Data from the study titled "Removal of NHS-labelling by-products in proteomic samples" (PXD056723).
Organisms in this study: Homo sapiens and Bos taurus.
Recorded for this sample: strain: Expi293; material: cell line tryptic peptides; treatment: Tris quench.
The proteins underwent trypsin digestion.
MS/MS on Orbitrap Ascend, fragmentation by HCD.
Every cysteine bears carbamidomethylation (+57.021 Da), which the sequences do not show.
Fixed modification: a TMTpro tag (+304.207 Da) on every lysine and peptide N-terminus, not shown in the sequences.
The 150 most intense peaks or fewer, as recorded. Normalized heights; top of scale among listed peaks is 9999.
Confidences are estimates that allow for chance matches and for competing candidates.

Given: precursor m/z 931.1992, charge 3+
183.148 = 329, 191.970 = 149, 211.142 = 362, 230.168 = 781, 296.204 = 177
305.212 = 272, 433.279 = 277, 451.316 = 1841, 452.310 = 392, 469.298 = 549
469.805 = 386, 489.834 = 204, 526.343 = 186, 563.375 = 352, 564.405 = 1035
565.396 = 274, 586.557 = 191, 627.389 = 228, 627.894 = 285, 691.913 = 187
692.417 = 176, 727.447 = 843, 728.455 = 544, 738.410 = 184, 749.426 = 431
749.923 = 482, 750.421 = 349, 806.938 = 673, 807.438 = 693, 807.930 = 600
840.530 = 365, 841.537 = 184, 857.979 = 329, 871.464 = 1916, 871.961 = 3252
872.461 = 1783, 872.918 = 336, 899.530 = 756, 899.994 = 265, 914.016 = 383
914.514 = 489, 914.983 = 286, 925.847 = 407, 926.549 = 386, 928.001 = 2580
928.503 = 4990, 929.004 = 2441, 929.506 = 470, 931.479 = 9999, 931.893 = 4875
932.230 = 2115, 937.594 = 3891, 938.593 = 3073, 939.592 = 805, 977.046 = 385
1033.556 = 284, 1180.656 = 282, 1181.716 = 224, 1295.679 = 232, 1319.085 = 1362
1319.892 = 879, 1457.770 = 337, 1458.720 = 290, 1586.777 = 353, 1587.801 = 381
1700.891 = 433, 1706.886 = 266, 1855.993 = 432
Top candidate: QKLFQEDDEIPLYLK, probability 0.99
PTMs: only the fixed ones | Elemental formula: C111[13C]21H210N22[15N]6O36 | Monoisotopic mass: 2790.5989 Da | Mass error: -8.3 ppm | Bond coverage: 12 of 14
Labelled peaks:
ion	m/z
cleaved tag	305.21
b1	433.28
y1	451.32
y5^2	469.30
y5^2 iso1	469.81
b3^2	489.83
b4^2	563.38
y2	564.41
b5^2	627.39
b5^2 iso1	627.89
b6^2	691.91
b6^2 iso1	692.42
b7^2	749.43
b7^2 iso1	749.92
b7^2 iso2	750.42
b8^2	806.94
b8^2 iso1	807.44
y4	840.53
y4 iso1	841.54
b9^2	871.46
b9^2 iso1	871.96
b9^2 iso2	872.46
b10^2	928.00
b10^2 iso1	928.50
b10^2 iso2	929.00
b10^2 iso3	929.51
y5	937.59
y5 iso1	938.59
y5 iso2	939.59